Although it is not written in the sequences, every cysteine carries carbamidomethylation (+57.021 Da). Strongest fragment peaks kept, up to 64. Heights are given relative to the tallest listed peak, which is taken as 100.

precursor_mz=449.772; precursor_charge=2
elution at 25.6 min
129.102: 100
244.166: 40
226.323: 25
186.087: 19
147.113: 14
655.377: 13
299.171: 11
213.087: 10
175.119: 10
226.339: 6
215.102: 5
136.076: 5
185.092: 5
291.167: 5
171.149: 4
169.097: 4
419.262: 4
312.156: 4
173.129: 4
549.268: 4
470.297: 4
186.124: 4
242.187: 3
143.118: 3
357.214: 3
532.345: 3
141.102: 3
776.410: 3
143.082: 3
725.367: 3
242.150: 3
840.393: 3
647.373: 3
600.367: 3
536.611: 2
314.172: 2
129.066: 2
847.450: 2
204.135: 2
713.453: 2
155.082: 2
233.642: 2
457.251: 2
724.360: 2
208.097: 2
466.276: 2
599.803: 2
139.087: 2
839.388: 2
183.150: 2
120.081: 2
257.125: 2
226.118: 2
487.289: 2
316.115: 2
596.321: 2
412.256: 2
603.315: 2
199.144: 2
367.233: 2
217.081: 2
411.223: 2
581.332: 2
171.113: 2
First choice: GQDKILPK - 80%
Precursor neutral mass: 897.529 Da
Identified fragments:
129.102: 100 (y1-H2O)
244.166: 40 (y2)
226.323: 25 (unassigned)
186.087: 19 (b2)
147.113: 14 (y1)
655.377: 13 (b6)
299.171: 11 (unassigned)
213.087: 10 (unassigned)
175.119: 10 (unassigned)
226.339: 6 (unassigned)
215.102: 5 (unassigned)
136.076: 5 (unassigned)
185.092: 5 (unassigned)
291.167: 5 (unassigned)
171.149: 4 (unassigned)
169.097: 4 (unassigned)
419.262: 4 (unassigned)
312.156: 4 (unassigned)
173.129: 4 (unassigned)
549.268: 4 (unassigned)
470.297: 4 (int(DKIL))
186.124: 4 (unassigned)
242.187: 3 (unassigned)
143.118: 3 (unassigned)
357.214: 3 (int(DKI))
532.345: 3 (unassigned)
141.102: 3 (unassigned)
776.410: 3 (unassigned)
143.082: 3 (unassigned)
725.367: 3 (unassigned)
242.150: 3 (unassigned)
840.393: 3 (unassigned)
647.373: 3 (unassigned)
600.367: 3 (unassigned)
536.611: 2 (unassigned)
314.172: 2 (unassigned)
129.066: 2 (unassigned)
847.450: 2 (unassigned)
204.135: 2 (unassigned)
713.453: 2 (y6)
155.082: 2 (unassigned)
233.642: 2 (unassigned)
457.251: 2 (unassigned)
724.360: 2 (unassigned)
208.097: 2 (unassigned)
466.276: 2 (unassigned)
599.803: 2 (unassigned)
139.087: 2 (unassigned)
839.388: 2 (unassigned)
183.150: 2 (unassigned)
120.081: 2 (unassigned)
257.125: 2 (unassigned)
226.118: 2 (unassigned)
487.289: 2 (unassigned)
316.115: 2 (unassigned)
596.321: 2 (unassigned)
412.256: 2 (y7-H2O 2+)
603.315: 2 (unassigned)
199.144: 2 (unassigned)
367.233: 2 (unassigned)
217.081: 2 (unassigned)
411.223: 2 (unassigned)
581.332: 2 (unassigned)
171.113: 2 (unassigned)
Probably co-isolated: LQAANAEDIKSGK [z=3] - 204.135 y2, 242.150 b2, 291.167 y3, 419.262 y4, 532.345 y5, 647.373 y6, 776.410 y7, 847.450 y8

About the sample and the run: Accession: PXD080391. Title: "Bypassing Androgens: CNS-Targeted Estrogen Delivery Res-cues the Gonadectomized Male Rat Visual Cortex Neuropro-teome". The sample was prepared from Rattus norvegicus. Conditions of this sample: strain: Brown Norway; material: visual cortex; treatment: orchiectomy. The digestion used trypsin. Acquired on Orbitrap Exploris 480.